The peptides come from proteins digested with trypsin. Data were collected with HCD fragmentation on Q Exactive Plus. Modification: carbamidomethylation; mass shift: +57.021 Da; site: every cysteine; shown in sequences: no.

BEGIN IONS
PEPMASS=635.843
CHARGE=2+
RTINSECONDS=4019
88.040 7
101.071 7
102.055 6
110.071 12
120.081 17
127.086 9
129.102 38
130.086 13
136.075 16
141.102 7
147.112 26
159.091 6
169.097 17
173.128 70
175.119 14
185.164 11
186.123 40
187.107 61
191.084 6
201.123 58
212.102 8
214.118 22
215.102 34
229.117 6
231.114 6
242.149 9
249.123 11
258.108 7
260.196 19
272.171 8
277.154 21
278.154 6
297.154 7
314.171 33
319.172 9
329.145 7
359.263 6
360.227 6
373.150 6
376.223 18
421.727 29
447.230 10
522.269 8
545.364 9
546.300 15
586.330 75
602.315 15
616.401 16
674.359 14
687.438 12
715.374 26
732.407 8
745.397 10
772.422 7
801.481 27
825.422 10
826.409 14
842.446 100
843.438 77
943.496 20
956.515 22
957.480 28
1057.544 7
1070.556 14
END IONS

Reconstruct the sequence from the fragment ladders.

Converting the precursor at m/z 635.843 (2+) to neutral mass gives 1269.671 Da.

With water plus a proton (19.018) as the starting point, the y ladder from the C-terminus reads:
y1 175.119: +156.101 = R
y3 319.172: +144.053 = a gap, perhaps G + S
y4 447.230: +128.058 = Q
y5 546.300: +99.070 = V
y6 674.359: +128.059 = Q
y7 745.397: +71.038 = A
y8 842.446: +97.049 = P
y9 957.480: +115.034 = D
y10 1070.556: +113.076 = L/I
Interval from the last y ion to the full peptide (MH+): 200.12 = a gap, perhaps L/I + S, or T + V

So far the sequence reads <gap 200.12>LDPAQVQ<gap 144.053>R, with masses in place of the unread parts. Mass does not tell L from I, so L stands for either.

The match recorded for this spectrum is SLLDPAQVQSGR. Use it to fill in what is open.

200.12 = SL (calculated 200.116)
144.053 = SG (calculated 144.053)
Peptide mass: 1269.668 Da (calculated).

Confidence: 99%
Peak annotations: y8 = 842.45, a2 = 173.13, b2 = 201.12, y8(2+) = 421.73, y9 = 957.48, y5 = 546.30, y1 = 175.12, y6 = 674.36, y10 = 1070.56, y8-17 = 825.42, y7 = 745.40, y4 = 447.23, y3 = 319.17, immonium D = 88.04, immonium Q = 101.07, internal PAQ = 297.15